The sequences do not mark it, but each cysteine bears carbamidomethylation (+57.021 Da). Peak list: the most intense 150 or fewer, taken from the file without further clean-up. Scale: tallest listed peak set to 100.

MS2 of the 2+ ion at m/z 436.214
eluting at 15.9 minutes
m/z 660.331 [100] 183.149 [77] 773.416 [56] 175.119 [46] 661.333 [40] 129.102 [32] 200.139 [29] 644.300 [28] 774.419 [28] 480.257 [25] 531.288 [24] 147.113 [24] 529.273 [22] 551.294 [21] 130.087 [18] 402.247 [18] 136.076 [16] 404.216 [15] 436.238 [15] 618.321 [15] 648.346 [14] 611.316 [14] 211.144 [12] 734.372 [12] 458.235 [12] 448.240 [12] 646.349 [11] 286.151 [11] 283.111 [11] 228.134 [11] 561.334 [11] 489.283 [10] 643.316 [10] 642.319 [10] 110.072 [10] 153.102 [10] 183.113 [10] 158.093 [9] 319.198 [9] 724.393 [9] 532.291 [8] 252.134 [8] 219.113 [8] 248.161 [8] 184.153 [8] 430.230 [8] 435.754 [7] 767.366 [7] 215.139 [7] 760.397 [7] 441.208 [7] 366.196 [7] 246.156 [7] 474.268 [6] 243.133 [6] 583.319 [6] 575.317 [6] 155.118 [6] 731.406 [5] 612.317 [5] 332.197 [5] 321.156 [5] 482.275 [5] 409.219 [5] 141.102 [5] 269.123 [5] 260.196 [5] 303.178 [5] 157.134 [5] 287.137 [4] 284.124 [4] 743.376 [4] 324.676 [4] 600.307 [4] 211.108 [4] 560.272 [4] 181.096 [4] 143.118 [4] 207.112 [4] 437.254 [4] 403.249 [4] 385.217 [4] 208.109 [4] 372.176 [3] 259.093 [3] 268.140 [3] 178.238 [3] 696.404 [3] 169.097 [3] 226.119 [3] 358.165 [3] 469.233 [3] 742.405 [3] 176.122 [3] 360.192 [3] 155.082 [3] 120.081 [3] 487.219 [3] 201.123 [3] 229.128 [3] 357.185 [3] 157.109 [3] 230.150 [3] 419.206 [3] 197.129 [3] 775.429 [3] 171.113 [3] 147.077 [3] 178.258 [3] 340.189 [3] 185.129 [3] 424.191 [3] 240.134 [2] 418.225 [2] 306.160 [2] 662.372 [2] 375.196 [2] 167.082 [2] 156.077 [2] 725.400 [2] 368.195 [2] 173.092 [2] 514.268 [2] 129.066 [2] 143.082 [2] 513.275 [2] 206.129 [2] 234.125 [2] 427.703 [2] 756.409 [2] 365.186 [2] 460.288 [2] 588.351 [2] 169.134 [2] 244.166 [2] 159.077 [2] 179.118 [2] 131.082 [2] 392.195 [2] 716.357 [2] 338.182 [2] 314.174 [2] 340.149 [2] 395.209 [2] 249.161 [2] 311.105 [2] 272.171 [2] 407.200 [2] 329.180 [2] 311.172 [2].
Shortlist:
* M(+15.99)YIEATK - 90%
Modified residues: oxidation on M1; Matched intensity: 14%; Backbone bonds with an ion: 6 of 6; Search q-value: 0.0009; Organism: Moorella thermoacetica
Fragment matches:
- y1-H2O, 129.102
- y1-NH3, 130.087
- immonium Y, 136.076
- y1, 147.113
- y2-H2O, 230.150
- y2, 248.161
- a2, 283.111
- b2, 311.105
- y3, 319.198
- b3-CH4SO, 360.192
- p-CH4SO^2, 404.216
- b3, 424.191
- p-NH3^2, 427.703
- y4-H2O, 430.230
- y4, 448.240
- b5-CH4SO, 560.272
- y6, 724.393
- y6 iso1, 725.400

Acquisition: The sample was prepared from Moorella thermoacetica ATCC 39073. The sample was digested using trypsin. The peptide ions were fragmented by HCD; the mass spectrometer was Orbitrap Fusion Lumos.